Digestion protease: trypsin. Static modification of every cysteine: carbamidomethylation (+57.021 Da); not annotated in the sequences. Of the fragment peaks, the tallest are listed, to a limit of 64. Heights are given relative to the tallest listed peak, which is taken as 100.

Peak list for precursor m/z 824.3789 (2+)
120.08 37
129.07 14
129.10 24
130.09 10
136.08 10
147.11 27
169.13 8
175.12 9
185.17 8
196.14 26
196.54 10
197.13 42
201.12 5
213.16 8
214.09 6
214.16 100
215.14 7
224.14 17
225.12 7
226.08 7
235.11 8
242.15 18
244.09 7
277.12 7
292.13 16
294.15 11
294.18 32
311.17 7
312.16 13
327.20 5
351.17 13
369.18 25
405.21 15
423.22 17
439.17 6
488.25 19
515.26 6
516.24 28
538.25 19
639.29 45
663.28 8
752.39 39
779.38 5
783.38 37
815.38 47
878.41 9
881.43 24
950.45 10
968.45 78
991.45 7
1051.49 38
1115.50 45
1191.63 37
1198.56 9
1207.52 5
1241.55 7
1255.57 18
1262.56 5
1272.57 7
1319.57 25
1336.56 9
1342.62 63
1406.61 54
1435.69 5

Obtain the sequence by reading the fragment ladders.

The neutral mass is 1646.743 Da for the 2+ precursor at m/z 824.3789.

The y ladder begins at 19.018 (water plus a proton) and is read from the C-terminus:
y1 147.11: +128.09 = K
y2 294.18: +147.07 = F
y3 423.22: +129.04 = E
y4 538.25: +115.03 = D
y5 639.29: +101.04 = T
y6 752.39: +113.10 = L/I
y7 881.43: +129.04 = E
y8 968.45: +87.02 = S
y9 1115.50: +147.05 = M(+15.99)
y10 1262.56: +147.06 = F
y11 1319.57: +57.01 = G
y12 1406.61: +87.04 = S
Interval from the last y ion to the full peptide (MH+): 241.14 = a gap (could be L/I + Q, in either order)

These steps get as far as [241.14]SGFM(ox)SELTDEFK, leaving the gaps open. L = Leu or Ile.

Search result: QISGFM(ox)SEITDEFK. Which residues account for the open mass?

241.14 Da is QI, whose residues add up to 241.143.
Peptide mass: 1646.750 Da (calculated).

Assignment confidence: 99%
Marked peaks:
mz,ion
129.10,y1-H2O+
130.09,y1-NH3+
147.11,y1+
197.13,IT-H2O internal
201.12,IS internal
214.16,a2+
215.14,IT internal
224.14,b2-H2O+
225.12,b2-NH3+
242.15,b2+
277.12,EF internal
292.13,SGF internal
294.18,y2+
311.17,b3-H2O+
312.16,b3-NH3+
369.18,b4-NH3+
405.21,y3-H2O+
423.22,y3+
439.17,SGFM(ox) internal
515.26,b5-H2O+
516.24,b5-NH3+
538.25,y4+
639.29,y5+
663.28,b6-NH3+
752.39,y6+
815.38,precursor-H2O++
881.43,y7+
950.45,y8-H2O+
968.45,y8+
991.45,b9-H2O+
1051.49,y9-CH4SO+
1115.50,y9+
1198.56,y10-CH4SO+
1207.52,b11-H2O+
1262.56,y10+
1319.57,y11+
1336.56,b12-H2O+
1342.62,y12-CH4SO+
1406.61,y12+